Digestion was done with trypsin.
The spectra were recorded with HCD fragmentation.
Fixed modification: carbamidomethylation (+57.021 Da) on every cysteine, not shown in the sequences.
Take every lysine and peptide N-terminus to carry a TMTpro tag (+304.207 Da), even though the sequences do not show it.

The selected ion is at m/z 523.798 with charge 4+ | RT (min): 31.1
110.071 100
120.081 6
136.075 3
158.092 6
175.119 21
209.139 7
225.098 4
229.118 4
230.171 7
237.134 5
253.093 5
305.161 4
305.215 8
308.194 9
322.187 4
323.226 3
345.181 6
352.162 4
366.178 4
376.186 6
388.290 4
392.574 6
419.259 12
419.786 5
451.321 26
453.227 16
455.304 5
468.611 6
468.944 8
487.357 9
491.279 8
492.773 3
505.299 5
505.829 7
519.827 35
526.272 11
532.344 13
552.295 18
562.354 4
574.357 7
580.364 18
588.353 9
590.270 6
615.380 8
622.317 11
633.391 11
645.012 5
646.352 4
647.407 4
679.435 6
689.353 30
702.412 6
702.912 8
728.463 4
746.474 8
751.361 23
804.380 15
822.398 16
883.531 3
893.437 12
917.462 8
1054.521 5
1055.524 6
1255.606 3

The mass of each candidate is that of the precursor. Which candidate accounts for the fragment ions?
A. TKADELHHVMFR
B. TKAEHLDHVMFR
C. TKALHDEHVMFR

Final answer: B, TKAEHLDHVMFR.

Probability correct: 99%
Fragment ions: H immonium = 110.071 | F immonium = 120.081 | y1-NH3 = 158.092 | y1 = 175.119 | internal HV-CO = 209.139 | internal DH-CO = 225.098 | internal LD = 229.118 | internal HV = 237.134 | internal DH = 253.093 | y2-NH3 = 305.161 | whole tag = 305.215 | y2 = 322.187 | y5(2+) = 345.181 | internal DHV = 352.162 | internal HLD = 366.178 | b5(3+) = 392.574 | b2(2+) = 419.786 | y3 = 453.227 | b3(2+) = 455.304 | b7(3+) = 468.611 | b7(3+)+i = 468.944 | b4(2+) = 519.827 | y4 = 552.295 | b5(2+) = 588.353 | internal KAE-H2O = 615.380 | internal KAE = 633.391 | y5 = 689.353 | b7(2+) = 702.412 | b7(2+)+i = 702.912 | y6 = 804.380 | y7 = 917.462 | y8 = 1054.521 | y8+i = 1055.524